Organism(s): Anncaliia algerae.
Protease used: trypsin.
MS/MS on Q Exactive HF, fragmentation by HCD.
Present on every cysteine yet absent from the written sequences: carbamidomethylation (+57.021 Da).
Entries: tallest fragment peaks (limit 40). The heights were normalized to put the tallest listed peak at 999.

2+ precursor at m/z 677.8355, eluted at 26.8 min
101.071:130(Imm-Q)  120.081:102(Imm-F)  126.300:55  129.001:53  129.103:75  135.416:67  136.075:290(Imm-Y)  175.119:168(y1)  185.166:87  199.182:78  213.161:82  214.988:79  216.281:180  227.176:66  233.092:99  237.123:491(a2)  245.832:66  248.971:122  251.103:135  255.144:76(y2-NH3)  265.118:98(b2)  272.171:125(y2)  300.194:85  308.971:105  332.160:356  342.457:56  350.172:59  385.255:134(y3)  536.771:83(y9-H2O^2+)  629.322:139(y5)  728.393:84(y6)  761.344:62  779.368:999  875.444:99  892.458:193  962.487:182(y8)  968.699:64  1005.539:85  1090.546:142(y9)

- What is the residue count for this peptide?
  Residue count: 11.

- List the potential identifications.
  TYQSFVEDIPR
Probability correct: 0.99